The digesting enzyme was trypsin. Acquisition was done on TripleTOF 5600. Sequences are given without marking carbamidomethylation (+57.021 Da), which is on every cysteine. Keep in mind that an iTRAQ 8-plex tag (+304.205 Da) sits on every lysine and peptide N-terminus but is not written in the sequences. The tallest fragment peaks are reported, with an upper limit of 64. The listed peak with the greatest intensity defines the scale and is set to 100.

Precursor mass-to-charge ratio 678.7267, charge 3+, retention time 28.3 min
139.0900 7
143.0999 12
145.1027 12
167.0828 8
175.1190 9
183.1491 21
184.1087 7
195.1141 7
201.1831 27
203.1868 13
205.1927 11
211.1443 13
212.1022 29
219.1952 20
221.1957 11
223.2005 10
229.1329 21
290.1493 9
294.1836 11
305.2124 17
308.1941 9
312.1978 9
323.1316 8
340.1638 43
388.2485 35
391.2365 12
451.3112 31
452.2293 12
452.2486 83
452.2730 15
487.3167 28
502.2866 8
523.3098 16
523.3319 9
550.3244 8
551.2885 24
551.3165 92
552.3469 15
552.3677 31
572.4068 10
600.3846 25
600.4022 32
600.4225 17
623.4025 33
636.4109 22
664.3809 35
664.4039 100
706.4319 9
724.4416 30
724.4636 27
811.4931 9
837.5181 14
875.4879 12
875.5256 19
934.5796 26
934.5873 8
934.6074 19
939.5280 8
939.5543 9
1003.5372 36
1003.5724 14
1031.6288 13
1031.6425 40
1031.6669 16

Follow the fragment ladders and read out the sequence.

Precursor: m/z 678.7267; charge: 3+; neutral mass: 2033.158 Da.

y-ion ladder, read starting at the C-terminus, from H2O plus a proton (19.018):
y1 451.3112: +432.2934 = K(+304.21)
y2 552.3677: +101.0565 = T
y3 623.4025: +71.0348 = A
y4 724.4416: +101.0391 = T
y5 837.5181: +113.0765 = L/I
y6 934.5873: +97.0692 = P
y7 1031.6425: +97.0552 = P
Step from the final y ion to the whole peptide (MH+): 1002.52 = an open gap

b ions: N-terminus first, starting mass one proton (1.007):
b1 452.2486: +451.2413 = M(+15.99) with the terminal +304.21
b2 551.3165: +99.0679 = V
b3 664.4039: +113.0874 = L/I
b5 875.4879: +211.0840 = possibly N + P

Across the two ladders, b 875.4879 to the complement of y 1031.6425: 128.04 = Q

Result: M(ox)VL(211.0840 Da)QPPLTATK, incomplete where a mass is shown. L stands for leucine or isoleucine, which have the same mass.

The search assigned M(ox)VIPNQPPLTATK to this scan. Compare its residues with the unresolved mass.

PN weighs 211.096, for the gap of 211.0840.
Whole peptide: calculated 2033.180 Da, measured 2033.158.

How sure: 99%
Fragment matches: 664.4039 (b3) | 551.3165 (b2) | 452.2486 (b1) | 340.1638 (internal-PNQ) | 1031.6425 (y7) | 623.4025 (y3) | 600.4022 (b3-CH4SO) | 552.3677 (y2) | 451.3112 (y1) | 724.4416 (y4) | 487.3167 (b2-CH4SO) | 636.4109 (a3) | 305.2124 (cleaved tag) | 837.5181 (y5) | 1003.5724 (b6) | 875.4879 (b5) | 939.5543 (b6-CH4SO) | 523.3319 (a2) | 811.4931 (b5-CH4SO) | 308.1941 (internal-PPL) | 706.4319 (y4-H2O) | 934.5873 (y6)